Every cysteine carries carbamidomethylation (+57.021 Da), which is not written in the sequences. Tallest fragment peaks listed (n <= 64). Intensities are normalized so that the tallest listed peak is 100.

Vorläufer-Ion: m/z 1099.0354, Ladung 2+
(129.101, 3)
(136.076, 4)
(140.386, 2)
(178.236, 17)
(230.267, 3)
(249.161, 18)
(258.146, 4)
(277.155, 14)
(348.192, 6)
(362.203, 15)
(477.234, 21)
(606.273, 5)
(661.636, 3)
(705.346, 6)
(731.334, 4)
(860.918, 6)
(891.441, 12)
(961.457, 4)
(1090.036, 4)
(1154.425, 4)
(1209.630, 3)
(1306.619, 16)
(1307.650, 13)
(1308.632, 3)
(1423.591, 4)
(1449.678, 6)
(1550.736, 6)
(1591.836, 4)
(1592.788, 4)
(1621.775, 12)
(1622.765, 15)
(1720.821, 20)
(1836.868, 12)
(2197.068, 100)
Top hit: YLAEVATGETRN[Deamidated]SVVEDSQK
Posterior probability: 95%
Other candidates: none
Modified residues: deamidation on N12
Elemental formula: C92H149N25O37
Theoretical neutral mass: 2196.0546 Da
Error: +0.7 ppm
Cleavages seen: 11 of 19
Precursor neutral mass: 2196.056 Da
Stretches of unproven order: Y1-L2, G8-N12, S13-V14, S18-K20
Fragment matches: 2197.07: precursor; 477.23: b4; 1720.82: b16; 249.16: a2; 1306.62: b12; 1622.77: y15 iso1; 362.20: y3; 277.16: b2; 1621.78: y15; 891.44: y8; 1550.74: y14; 348.19: b3; 860.92: b16^2; 1449.68: y13; 705.35: y6; 606.27: y5; 258.15: y2-17; 136.08: imm Y; 1090.04: precursor-18^2; 129.10: y1-18

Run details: The study's record names Spodoptera frugiperda and Trichoplusia ni. Conditions of this sample: strain: High Five; material: cells; extract: tryptic peptides, high pH reversed-phase prefractionated; method: MaxQuant Andromeda peak list, HCD FTMS. Proteolysis: trypsin. Processing: isotope clusters collapsed and converted to charge 1; other peaks left as measured.